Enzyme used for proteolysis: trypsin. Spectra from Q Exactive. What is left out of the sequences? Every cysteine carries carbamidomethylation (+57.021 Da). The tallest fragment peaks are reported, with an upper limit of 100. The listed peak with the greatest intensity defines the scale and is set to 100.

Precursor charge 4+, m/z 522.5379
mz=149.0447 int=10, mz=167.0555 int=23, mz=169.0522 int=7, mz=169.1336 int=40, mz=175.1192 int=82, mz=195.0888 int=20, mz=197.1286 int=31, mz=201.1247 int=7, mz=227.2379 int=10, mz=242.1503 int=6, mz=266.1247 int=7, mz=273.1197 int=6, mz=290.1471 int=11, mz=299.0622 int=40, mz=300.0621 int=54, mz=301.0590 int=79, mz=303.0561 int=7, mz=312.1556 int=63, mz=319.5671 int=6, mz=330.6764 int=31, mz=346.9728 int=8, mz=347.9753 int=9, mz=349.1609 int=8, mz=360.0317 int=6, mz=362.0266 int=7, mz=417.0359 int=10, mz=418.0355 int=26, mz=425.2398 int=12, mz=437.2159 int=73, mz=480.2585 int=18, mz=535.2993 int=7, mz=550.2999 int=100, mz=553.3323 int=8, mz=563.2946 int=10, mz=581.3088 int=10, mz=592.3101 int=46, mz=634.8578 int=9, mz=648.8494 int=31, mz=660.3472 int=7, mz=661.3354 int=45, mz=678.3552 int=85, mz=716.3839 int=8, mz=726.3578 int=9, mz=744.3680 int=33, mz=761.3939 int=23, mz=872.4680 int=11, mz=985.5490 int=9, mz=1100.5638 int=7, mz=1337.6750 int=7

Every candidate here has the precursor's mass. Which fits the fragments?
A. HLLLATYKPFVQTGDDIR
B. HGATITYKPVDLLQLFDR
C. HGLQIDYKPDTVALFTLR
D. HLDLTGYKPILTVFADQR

Result: B, HGATITYKPVDLLQLFDR. Series b and y, matched ions: 2 for A, 13 for B, 3 for C and 1 for D.

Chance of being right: 99%
Explained peaks: 550.2999: y(4), 678.3552: y(5), 175.1192: y(1), 437.2159: y(3), 312.1556: int. PVD, 592.3101: b(11)++, 661.3354: y(5)-NH3, 169.1336: int. PV-CO, 744.3680: b(7), 330.6764: y(5)-H2O++, 648.8494: b(12)++, 197.1286: int. PV, 195.0888: b(2), 480.2585: b(5), 425.2398: int. PVDL, 290.1471: y(2), 872.4680: b(8), 581.3088: b(6), 563.2946: b(6)-H2O, 726.3578: b(7)-H2O, 349.1609: b(4)-H2O, 266.1247: b(3), 660.3472: y(5)-H2O, 273.1197: y(2)-NH3, 242.1503: int. LQ